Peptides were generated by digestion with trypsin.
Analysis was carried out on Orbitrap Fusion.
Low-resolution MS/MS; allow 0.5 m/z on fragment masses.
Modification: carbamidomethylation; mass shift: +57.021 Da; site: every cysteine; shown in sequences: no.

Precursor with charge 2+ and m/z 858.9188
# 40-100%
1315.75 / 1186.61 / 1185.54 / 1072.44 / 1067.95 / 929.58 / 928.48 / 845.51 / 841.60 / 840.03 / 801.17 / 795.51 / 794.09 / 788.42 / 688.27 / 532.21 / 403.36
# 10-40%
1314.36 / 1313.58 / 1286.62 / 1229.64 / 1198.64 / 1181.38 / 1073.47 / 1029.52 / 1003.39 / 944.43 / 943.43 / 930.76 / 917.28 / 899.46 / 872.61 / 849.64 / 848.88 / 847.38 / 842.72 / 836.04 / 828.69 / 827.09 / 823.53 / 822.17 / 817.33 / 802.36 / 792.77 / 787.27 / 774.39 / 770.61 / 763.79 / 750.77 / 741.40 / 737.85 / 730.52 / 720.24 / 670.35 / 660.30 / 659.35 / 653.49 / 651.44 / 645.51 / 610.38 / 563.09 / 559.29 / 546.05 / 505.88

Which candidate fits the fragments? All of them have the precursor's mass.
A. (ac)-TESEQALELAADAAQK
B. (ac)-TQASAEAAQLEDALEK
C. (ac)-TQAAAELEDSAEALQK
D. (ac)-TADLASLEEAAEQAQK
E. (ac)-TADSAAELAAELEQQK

Answer: E
Matched ions (b and y): 7 for A, 3 for B, 3 for C, 2 for D and 16 for E.

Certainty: confident, 99%
Peak identities: y3 = 403.36; y4 = 532.21; b6 = 559.29; a7 = 660.30; b7 = 688.27; y6 = 774.39; y15^2 = 787.27; y7 = 845.51; b10 = 943.43; b10 iso1 = 944.43; y9 = 1029.52; b11 = 1072.44; b11 iso1 = 1073.47; b12 = 1185.54; b12 iso1 = 1186.61; y11 = 1229.64